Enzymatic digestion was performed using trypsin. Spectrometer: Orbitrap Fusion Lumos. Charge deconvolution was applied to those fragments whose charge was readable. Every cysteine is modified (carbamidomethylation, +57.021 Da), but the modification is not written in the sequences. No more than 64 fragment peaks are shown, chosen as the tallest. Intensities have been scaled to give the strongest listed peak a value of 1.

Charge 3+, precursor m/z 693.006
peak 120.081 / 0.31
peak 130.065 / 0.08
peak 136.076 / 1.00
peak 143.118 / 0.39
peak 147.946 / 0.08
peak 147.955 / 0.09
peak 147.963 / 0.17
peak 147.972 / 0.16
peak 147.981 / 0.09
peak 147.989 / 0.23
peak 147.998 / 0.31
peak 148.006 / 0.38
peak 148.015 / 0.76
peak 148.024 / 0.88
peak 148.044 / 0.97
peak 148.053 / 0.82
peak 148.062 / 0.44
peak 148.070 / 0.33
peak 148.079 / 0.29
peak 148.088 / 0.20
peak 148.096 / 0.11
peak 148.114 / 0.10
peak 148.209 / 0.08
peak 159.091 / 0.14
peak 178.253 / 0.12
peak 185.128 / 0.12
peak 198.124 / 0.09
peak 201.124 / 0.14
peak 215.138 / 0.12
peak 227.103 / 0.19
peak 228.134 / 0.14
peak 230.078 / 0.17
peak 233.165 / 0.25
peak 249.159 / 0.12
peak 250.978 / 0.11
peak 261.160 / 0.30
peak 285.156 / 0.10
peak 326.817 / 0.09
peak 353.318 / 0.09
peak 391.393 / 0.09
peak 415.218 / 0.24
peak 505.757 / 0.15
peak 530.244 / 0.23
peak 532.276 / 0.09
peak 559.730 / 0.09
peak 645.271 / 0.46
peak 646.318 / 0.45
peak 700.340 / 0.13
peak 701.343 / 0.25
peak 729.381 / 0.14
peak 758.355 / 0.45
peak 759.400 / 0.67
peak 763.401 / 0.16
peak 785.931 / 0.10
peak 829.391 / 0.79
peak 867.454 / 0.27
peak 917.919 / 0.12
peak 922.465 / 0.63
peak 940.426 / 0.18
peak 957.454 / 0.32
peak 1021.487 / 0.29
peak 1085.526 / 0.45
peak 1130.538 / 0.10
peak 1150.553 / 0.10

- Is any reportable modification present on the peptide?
  Yes, this peptide has a heavy SILAC label on R17.

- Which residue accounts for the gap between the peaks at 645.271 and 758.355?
  That is a gap of 113.084, so it matches leucine or isoleucine (L/I) (residue mass 113.084).

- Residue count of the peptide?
  17 residues.

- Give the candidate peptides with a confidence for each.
  IFYPEIEEVQALDDTER[Label:13C(6)15N(4)]
Posterior probability: 0.99
Next best: none close

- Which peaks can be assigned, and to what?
  120.081 immonium F; 136.076 immonium Y; 185.128 y1; 233.165 a2; 261.160 b2; 415.218 y3; 530.244 y4; 645.271 y5; 758.355 y6; 763.401 b6; 829.391 y7; 940.426 y8-NH3; 957.454 y8; 1021.487 b8

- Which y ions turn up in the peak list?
  y1, y3, y4, y5, y6, y7 and y8.

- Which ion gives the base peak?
  m/z 136.076: immonium Y, the immonium ion of tyrosine.

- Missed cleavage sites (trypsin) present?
  No missed cleavages.

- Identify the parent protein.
  Deoxyuridine 5'-triphosphate nucleotidohydrolase, mitochondrial (DUT, P33316), residues 225 to 241.